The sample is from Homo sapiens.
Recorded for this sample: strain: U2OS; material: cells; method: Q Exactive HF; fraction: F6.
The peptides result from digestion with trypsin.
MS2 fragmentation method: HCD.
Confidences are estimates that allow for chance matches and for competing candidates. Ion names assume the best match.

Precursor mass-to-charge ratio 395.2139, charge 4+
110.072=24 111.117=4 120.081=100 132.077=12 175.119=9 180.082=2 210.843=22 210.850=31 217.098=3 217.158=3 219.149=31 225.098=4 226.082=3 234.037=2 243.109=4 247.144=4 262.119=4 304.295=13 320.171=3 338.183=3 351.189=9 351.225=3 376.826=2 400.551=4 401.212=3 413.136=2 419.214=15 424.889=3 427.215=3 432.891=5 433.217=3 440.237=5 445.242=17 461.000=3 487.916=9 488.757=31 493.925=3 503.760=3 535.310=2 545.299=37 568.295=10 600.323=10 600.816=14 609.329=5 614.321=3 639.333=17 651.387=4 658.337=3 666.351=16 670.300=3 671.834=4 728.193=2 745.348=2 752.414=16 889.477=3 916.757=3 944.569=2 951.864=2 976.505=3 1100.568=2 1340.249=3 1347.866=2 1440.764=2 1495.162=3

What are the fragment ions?
175.119 = y1 +R, 440.237 = y3 +HQ, 568.295 = y4 +Q, 639.333 = y5 +A, 320.171 = y5^2, 752.414 = y6 +L, 889.477 = y7 +H, 445.242 = y7^2, 976.505 = y8 +S, 488.757 = y8^2, 545.299 = y9^2 +I, 609.329 = y10^2 +Q, 666.351 = y11^2 +N, 247.144 = b2 +VF, 600.323 = y10-H2O^2, 600.816 = y10-NH3^2, 219.149 = a2, 225.098 = internal SH, 243.109 = internal NQ, 262.119 = internal FN, 338.183 = internal ISH, 110.072 = H immonium, 120.081 = F immonium

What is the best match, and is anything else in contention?
1. VFNQISHLAQHQR, 99%

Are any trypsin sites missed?
None present.

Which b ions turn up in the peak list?
b2.